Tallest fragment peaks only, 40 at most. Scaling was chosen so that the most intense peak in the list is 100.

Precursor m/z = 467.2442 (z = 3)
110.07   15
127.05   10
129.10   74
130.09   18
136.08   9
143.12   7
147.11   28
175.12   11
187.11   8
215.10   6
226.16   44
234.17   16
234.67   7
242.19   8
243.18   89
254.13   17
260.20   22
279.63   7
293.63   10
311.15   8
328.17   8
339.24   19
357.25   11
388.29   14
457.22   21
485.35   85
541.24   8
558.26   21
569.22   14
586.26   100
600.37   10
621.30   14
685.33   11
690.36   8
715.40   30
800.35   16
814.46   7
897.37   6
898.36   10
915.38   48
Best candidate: (cam)-NREEVDDPKLK
Probability: 0.70
Competing matches: anything else [0.30]
Fragment annotation: [(129.10, "y1-H2O"), (130.09, "y1-NH3"), (147.11, "y1"), (187.11, "int(VD-CO)"), (215.10, "int(VD)"), (226.16, "int(PK)"), (242.19, "y2-H2O"), (243.18, "y4 2+"), (260.20, "y2"), (293.63, "b4 2+"), (328.17, "b2"), (339.24, "int(PKL)"), (388.29, "y3"), (457.22, "b3"), (485.35, "y4"), (558.26, "a4"), (586.26, "b4"), (600.37, "y5"), (685.33, "b5"), (715.40, "y6"), (800.35, "b6"), (814.46, "y7"), (897.37, "b7-H2O"), (898.36, "b7-NH3"), (915.38, "b7")]

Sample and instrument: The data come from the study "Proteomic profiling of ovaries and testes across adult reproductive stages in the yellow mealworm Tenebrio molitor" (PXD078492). In terms of species, the sample is from Tenebrio molitor. Sample details: material: ovary; time: 1 days post-eclosion. The digesting enzyme was trypsin. Acquisition details: instrument Q Exactive HF, fragmentation HCD.